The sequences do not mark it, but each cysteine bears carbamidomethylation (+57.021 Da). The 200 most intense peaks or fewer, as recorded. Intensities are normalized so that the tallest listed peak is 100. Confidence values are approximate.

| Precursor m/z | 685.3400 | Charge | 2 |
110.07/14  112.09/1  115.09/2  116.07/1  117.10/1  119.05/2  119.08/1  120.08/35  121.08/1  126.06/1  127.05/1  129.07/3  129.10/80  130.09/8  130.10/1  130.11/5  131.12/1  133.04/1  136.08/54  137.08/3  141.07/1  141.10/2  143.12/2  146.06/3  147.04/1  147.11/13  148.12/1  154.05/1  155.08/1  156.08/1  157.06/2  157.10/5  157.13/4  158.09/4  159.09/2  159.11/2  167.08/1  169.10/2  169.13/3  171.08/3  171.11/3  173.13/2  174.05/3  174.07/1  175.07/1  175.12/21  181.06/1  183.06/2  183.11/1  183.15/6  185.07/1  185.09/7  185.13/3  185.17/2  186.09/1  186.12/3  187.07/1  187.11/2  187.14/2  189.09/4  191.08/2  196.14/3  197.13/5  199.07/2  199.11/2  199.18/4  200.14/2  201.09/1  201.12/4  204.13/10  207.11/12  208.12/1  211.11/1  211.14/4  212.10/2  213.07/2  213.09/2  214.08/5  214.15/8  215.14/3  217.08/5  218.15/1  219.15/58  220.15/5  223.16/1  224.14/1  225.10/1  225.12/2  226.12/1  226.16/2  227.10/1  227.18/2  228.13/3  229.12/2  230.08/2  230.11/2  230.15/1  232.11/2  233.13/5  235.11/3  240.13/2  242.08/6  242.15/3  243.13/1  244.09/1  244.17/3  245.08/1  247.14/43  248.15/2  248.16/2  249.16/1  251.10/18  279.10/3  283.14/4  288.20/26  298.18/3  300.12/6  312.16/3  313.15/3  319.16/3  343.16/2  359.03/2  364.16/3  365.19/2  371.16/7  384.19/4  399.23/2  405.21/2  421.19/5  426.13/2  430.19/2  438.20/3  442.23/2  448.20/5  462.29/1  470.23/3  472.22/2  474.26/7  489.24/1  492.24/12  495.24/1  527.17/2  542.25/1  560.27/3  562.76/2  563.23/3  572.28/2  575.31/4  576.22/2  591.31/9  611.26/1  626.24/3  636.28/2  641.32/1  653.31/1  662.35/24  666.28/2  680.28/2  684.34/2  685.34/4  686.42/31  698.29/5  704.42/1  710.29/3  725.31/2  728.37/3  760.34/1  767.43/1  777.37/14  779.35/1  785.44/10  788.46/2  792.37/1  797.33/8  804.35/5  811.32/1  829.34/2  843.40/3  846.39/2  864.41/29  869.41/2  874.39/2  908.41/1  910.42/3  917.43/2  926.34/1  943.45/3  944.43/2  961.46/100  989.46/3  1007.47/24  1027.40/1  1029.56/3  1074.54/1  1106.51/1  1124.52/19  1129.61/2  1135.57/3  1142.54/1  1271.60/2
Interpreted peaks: y1 +K (147.11), y2 +G (204.13), y3 +D (319.16), y4 +E (448.20), y5 +D (563.23), y6 +F (710.29), y7 +S (797.33), y8 +L (910.42), y9 +P (1007.47), y10 +K (1135.57), b2 +SF (235.11), y1-H2O (129.10), y1-NH3 (130.09), y2-H2O (186.12), y2-NH3 (187.11), y4-H2O (430.19), y9-H2O (989.46), y9-H2O^2 (495.24), a2 (207.11), parent^2 (685.34), immonium F (120.08), immonium F isotope (121.08), y1-H2O isotope (130.11), y1 isotope (148.12), a2 isotope (208.12)
Top hit: SFKPLSFDEDGK
P(correct): 90%
Lower-ranked matches: none
Mods: none
Precursor error: +6.8 ppm
Share of listed intensity explained: 22%
Backbone bonds with an ion: 10 of 11
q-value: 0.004
Stretches of unproven order: S1-F2

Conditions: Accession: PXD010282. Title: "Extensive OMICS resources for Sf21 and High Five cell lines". The study covers Spodoptera frugiperda and Trichoplusia ni. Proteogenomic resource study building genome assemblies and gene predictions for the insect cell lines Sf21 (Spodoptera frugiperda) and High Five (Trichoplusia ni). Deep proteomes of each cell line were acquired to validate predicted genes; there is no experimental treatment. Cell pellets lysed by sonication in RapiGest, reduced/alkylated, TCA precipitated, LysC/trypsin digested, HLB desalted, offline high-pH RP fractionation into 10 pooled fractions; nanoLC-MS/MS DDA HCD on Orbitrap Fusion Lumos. Experimental condition: strain: Sf21; material: cells; extract: tryptic peptides, high pH reversed-phase prefractionated; method: MaxQuant Andromeda peak list, HCD FTMS. The protein sample was treated with trypsin for digestion. The software merged each recognised isotope cluster into one peak at charge 1.